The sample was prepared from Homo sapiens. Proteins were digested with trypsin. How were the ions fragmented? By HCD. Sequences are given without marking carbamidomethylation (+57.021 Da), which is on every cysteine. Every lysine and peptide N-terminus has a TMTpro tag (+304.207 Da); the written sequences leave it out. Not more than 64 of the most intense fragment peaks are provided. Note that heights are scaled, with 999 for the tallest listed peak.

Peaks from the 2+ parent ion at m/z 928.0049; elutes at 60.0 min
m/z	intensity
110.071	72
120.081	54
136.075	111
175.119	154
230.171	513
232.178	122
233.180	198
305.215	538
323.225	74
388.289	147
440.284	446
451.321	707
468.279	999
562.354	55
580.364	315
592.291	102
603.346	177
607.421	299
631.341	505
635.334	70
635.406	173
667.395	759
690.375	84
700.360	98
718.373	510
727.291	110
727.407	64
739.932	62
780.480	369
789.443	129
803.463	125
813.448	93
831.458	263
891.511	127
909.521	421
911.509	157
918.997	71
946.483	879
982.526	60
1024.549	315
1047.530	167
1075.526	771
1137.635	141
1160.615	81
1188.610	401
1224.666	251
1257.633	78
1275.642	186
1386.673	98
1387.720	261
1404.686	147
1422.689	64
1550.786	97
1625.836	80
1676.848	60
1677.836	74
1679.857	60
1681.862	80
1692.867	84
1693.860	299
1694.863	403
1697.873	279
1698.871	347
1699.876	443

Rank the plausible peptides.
{"YYSLDELSEK": "99%"}

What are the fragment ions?
451.321 is y1; 580.364 is y2; 667.395 is y3; 780.480 is y4; 909.521 is y5; 1024.549 is y6; 1137.635 is y7; 1224.666 is y8; 1387.720 is y9; 468.279 is b1; 631.341 is b2; 718.373 is b3; 831.458 is b4; 946.483 is b5; 1075.526 is b6; 1188.610 is b7; 1275.642 is b8; 1404.686 is b9; 562.354 is y2-H2O; 891.511 is y5-H2O; 700.360 is b3-H2O; 813.448 is b4-H2O; 1257.633 is b8-H2O; 1386.673 is b9-H2O; 440.284 is a1; 603.346 is a2; 690.375 is a3; 803.463 is a4; 1047.530 is a6; 1160.615 is a7; 918.997 is parent-H2O++; 136.075 is Imm-Y; 305.215 is intact tag

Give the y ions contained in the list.
y1, y2, y3, y4, y5, y6, y7, y8 and y9.

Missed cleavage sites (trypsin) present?
None.

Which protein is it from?
Serine/threonine-protein phosphatase CPPED1 (CPPED1, Q9BRF8), residues 292 to 301.